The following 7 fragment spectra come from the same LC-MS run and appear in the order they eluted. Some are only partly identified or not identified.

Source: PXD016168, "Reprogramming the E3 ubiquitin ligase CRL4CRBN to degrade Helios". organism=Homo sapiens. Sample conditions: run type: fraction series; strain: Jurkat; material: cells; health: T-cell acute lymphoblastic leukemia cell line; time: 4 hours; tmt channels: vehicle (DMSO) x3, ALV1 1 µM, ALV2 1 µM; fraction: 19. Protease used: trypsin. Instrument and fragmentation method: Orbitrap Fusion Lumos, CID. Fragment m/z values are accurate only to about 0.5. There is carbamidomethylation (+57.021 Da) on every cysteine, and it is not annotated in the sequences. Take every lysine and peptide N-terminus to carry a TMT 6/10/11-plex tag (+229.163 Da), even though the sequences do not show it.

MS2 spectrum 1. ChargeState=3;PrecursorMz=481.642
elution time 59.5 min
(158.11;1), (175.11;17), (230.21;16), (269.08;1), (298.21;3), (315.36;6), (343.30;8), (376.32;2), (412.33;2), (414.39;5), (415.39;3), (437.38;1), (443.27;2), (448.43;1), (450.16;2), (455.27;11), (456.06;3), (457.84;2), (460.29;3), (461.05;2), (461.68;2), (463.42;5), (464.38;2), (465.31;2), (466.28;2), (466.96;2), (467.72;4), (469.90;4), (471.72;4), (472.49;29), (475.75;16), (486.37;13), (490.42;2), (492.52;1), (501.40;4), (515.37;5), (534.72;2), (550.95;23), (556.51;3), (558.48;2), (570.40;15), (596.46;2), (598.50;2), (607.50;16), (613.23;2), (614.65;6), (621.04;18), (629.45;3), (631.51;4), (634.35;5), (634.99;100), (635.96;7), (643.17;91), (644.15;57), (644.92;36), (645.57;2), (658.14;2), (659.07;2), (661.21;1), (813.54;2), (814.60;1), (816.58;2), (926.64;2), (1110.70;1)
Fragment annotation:
175.11 y1
515.37 y7++
550.95 y8++
343.30 b1
414.39 b2
501.40 b3
614.65 b4
486.37 b5++
570.40 b7++
634.99 b8++
455.27 y4-NH3
315.36 a1
475.75 precursor-H2O+++
Assignment: LASLKPAER
Confidence: firm

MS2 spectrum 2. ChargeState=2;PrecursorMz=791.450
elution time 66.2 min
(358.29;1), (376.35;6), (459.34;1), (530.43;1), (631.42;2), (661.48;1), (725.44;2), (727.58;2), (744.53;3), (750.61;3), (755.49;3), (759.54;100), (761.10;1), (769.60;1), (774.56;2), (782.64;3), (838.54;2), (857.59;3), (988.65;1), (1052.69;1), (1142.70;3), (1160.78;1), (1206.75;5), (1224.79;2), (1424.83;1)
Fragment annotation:
376.35 y1
725.44 y4
1224.79 y9
459.34 b2
530.43 b3
631.42 b4
744.53 b5
857.59 b6
782.64 precursor-H2O++
Assignment: QTATILSM[Oxidation]DK
Confidence: firm

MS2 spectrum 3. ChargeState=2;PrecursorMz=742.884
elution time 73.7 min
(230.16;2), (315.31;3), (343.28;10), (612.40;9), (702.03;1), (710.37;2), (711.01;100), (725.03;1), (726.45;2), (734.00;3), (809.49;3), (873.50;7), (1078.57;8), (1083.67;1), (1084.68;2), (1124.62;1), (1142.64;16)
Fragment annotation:
873.50 y7
1142.64 y10
343.28 b1
612.40 b4
1124.62 y10-H2O
315.31 a1
734.00 precursor-H2O++
Assignment: LPGDSSLM[Oxidation]TYR
Confidence: tentative

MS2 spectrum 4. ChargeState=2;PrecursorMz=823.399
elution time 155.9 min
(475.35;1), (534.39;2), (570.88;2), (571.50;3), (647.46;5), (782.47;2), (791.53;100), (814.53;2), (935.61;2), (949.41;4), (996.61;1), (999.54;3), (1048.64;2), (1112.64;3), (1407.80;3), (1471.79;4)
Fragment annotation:
534.39 y4
647.46 y5
996.61 y8
999.54 b6
1112.64 b7
1471.79 b10
475.35 a2
814.53 precursor-H2O++
Assignment: SWM[Oxidation]GYELPFDR
Confidence: good

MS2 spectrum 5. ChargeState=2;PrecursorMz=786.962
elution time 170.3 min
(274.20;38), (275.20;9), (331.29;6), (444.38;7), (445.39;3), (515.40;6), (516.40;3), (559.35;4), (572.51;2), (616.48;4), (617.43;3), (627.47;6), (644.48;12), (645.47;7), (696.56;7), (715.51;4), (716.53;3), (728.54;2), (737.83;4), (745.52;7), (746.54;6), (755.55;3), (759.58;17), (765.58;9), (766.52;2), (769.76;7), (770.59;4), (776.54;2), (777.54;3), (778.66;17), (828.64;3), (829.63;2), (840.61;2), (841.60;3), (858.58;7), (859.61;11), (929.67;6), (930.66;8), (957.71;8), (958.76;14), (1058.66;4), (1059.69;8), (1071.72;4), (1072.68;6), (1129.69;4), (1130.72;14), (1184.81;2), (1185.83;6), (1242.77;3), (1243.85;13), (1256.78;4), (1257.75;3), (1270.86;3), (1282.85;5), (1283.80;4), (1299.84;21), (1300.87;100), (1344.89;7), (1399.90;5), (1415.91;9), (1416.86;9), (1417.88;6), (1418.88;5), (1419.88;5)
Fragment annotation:
274.20 y2
715.51 y6
828.64 y7
1058.66 y9
1129.69 y10
1242.77 y11
331.29 b1
444.38 b2
515.40 b3
644.48 b4
745.52 b5
858.58 b6
957.71 b7
1071.72 b8
1184.81 b9
1299.84 b10
840.61 b6-H2O
1282.85 b10-NH3
445.39 b2 iso1
645.47 b4 iso1
1283.80 b10-NH3 iso1
Assignment: TLAETLVNLDVR
Confidence: firm

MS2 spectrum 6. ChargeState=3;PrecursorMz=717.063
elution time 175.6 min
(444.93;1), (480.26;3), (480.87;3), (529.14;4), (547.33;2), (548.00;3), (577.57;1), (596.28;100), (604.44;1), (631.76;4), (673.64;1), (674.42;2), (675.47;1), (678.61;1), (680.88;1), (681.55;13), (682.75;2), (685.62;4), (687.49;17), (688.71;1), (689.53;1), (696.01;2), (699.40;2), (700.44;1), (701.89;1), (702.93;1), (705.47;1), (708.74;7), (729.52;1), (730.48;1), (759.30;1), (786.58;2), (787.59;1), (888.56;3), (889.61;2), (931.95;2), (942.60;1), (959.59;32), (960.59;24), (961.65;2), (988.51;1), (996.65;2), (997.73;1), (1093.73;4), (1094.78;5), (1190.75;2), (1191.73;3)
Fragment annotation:
996.65 y10
1093.73 y11
1190.75 y12
596.28 y12++
888.56 b6
959.59 b7
960.59 b7 iso1
Assignment: LSEDVDAPPPLGGAELALR
Confidence: good

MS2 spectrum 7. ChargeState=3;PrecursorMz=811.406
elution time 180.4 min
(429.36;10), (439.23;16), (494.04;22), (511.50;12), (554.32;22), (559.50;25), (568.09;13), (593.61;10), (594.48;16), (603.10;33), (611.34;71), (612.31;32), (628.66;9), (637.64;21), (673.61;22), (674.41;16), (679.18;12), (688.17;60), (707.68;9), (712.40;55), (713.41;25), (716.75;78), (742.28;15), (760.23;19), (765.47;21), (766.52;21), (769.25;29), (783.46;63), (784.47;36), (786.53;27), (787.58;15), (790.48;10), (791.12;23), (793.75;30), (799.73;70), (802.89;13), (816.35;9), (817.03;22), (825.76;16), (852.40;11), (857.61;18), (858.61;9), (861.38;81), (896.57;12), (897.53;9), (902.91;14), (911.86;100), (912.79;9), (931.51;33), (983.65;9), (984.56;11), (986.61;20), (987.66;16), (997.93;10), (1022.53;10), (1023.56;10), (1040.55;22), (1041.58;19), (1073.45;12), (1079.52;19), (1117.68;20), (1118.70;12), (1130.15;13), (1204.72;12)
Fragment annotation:
439.23 y3
554.32 y4
611.34 y5
712.40 y6
783.46 y7
896.57 y8
983.65 y9
1040.55 y10
786.53 b5
857.61 b6
986.61 b7
1117.68 b8
1204.72 b9
825.76 b14++
861.38 b15++
911.86 b16++
688.17 b11-H2O++
612.31 y5 iso1
713.41 y6 iso1
784.47 y7 iso1
787.58 b5 iso1
858.61 b6 iso1
897.53 y8 iso1
987.66 b7 iso1
1118.70 b8 iso1
Assignment: GCLLIAEMSSTGSLATGDYTR
Confidence: firm